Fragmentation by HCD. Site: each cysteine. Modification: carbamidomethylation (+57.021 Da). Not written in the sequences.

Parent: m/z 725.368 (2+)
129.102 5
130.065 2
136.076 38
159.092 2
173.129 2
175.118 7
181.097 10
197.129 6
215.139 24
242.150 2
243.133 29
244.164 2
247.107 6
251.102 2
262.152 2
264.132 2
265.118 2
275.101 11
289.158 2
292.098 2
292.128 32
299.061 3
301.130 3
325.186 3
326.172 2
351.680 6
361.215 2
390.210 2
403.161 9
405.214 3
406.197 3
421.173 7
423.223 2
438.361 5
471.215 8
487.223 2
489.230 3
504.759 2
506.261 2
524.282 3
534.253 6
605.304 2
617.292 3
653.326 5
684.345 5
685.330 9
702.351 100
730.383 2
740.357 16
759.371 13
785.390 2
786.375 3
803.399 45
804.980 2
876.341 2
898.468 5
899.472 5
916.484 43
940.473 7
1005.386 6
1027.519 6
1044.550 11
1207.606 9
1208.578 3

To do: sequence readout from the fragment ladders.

With m/z 725.368 and charge 2+, the precursor has a neutral mass of 1448.721 Da.

y series, C-terminal residue first, counted from water plus a proton (19.018):
y1 175.118: +156.100 = R
y2 289.158: +114.040 = N
y3 390.210: +101.052 = T
y5 605.304: +215.094 = a gap consistent with N + T, or Q + S
y6 702.351: +97.047 = P
y7 803.399: +101.048 = T
y8 916.484: +113.085 = L/I
y9 1044.550: +128.066 = Q
y10 1207.606: +163.056 = Y
Gap between the last y ion and the whole peptide (MH+): 242.12 = a gap consistent with E + L/I, or K + N

b series, read from the N-terminus, starting from a proton (1.007):
b2 243.133: +242.126 = a gap consistent with E + L/I, or K + N
b3 406.197: +163.064 = Y
b4 534.253: +128.056 = Q

So far the sequence reads <242.126>YQLTP<215.094>TNR, with masses in place of the unread parts. Any L could be I.

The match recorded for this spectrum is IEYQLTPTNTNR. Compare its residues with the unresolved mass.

IE weighs 242.127, for the gap of 242.126.
TN weighs 215.091, for the gap of 215.094.
Peptide mass: 1448.726 Da (calculated).

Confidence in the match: 0.99
Marked peaks: 702.351 (y6+), 803.399 (y7+), 916.484 (y8+), 136.076 (Y immonium), 292.128 (int(YQ)), 243.133 (b2+), 215.139 (a2+), 1044.550 (y9+), 1207.606 (y10+), 403.161 (int(EYQ-H2O)), 685.330 (y6-NH3+), 421.173 (int(EYQ)), 175.118 (y1+), 351.680 (y6++), 1027.519 (y9-NH3+), 534.253 (b4+), 899.472 (y8-H2O+ isotope), 684.345 (y6-H2O+), 898.468 (y8-H2O+), 405.214 (int(YQL)), 406.197 (b3+), 786.375 (y7-NH3+), 242.150 (int(QL)), 605.304 (y5+), 506.261 (a4+), 785.390 (y7-H2O+), 390.210 (y3+), 730.383 (b6-H2O+), 289.158 (y2+), 487.223 (y4-NH3+), 264.132 (int(YQ-CO))